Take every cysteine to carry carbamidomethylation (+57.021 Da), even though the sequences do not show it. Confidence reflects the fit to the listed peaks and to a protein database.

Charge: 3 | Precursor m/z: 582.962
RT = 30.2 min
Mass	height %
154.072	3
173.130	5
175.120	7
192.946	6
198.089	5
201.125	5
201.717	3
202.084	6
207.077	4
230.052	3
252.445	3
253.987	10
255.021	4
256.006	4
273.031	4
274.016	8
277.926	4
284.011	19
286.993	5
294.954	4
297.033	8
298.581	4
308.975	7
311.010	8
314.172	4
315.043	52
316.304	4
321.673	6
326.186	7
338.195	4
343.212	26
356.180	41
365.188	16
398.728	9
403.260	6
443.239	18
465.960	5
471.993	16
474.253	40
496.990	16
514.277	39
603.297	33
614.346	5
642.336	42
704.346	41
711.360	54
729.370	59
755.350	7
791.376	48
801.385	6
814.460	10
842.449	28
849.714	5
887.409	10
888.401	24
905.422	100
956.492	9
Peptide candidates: {"RAQSAQSINSTEMPAR": 0.99}
Molecular formula: C69H119N25O26S
Protein match: LON peptidase N-terminal domain and RING finger protein 1 (LONRF1, Q17RB8)
Position in protein: 389-404
Taxon: Homo sapiens
Residues the ladder does not order: R1-S4, P14-A15
Fragment assignments:
y1	175.120
y3	343.212
y4	474.253
y5	603.297
y6	704.346
y7	791.376
y8	905.422
b4	443.239
b5	514.277
b6	642.336
b6²⁺	321.673
b7	729.370
b7²⁺	365.188
b8	842.449
b9	956.492
y3-NH3	326.186
y8-H2O	887.409
y8-NH3	888.401
b3-H2O	338.195
b7-H2O	711.360
b7-H2O²⁺	356.180
a6	614.346
a8	814.460
internal SI-CO	173.130
internal SI	201.125
internal NS	202.084

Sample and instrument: The origin of the sample is Homo sapiens. The fragmentation method was HCD.